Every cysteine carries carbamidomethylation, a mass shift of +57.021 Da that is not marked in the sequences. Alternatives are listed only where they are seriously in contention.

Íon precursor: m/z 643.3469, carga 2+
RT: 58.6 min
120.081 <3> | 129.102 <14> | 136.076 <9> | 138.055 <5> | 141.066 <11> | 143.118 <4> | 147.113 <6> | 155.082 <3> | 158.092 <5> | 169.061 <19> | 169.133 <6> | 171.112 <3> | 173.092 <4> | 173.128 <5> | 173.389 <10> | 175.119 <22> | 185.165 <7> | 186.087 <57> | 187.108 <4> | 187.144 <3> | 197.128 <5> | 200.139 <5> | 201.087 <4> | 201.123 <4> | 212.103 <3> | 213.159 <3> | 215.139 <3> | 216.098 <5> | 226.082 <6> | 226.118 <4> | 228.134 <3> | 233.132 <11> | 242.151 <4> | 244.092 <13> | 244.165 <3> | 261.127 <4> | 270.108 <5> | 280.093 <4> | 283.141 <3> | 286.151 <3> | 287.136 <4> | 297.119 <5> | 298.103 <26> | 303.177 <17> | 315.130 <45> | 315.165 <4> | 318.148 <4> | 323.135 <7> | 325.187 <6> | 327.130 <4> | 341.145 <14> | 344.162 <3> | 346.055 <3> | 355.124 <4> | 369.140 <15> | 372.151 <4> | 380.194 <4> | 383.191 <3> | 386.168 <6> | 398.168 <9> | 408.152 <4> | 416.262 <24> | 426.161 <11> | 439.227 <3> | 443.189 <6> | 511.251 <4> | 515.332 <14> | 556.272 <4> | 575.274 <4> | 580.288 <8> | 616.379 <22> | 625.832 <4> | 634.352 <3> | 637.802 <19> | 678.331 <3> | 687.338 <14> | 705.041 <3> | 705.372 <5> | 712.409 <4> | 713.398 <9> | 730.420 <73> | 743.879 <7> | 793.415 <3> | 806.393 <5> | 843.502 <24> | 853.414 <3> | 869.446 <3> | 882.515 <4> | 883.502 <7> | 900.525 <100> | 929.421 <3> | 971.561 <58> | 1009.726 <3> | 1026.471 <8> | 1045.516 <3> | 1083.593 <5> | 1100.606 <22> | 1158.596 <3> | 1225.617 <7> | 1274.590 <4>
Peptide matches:
1. ANEAGINTVIQR | more likely than not
2. ANEAGINTVLQR | less likely
Observed mass: 1284.679 Da
Fragment assignments, assuming the first:
y1: 175.119
y2: 303.177
y3: 416.262
y4: 515.332
y5: 616.379
y6: 730.420
y7: 843.502
y8: 900.525
y9: 971.561
y10: 1100.606
b2: 186.087
b3: 315.130
b4: 386.168
b5: 443.189
b6: 556.272
y2-NH3: 286.151
y6-H2O: 712.409
y6-NH3: 713.398
y8-H2O: 882.515
y8-NH3: 883.502
b2-NH3: 169.061
b3-H2O: 297.119
b3-NH3: 298.103
b4-NH3: 369.140
b5-NH3: 426.161
a2: 158.092
a3: 287.136
int GI-CO: 143.118
int GI: 171.112
int EA-CO: 173.092
int TV-CO: 173.128
int VI-CO: 185.165
int IN-CO: 200.139
int EA: 201.087
int TV: 201.123
int VI: 213.159
int NT: 216.098
int NE-H2O: 226.082
int IN: 228.134
int IQ: 242.151
int NE: 244.092
int NTV: 315.165
int NEAG: 372.151

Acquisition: Label-free metaproteomics of stool microbes from healthy volunteers and ulcerative colitis patients, run in parallel with 16S rRNA sequencing, to find proteins differing between the groups. A subset of samples was also enriched with a biotinylated fluorophosphonate probe to profile active serine hydrolases. Enzyme used for proteolysis: trypsin. Note that the data were acquired on Orbitrap Fusion with HCD fragmentation.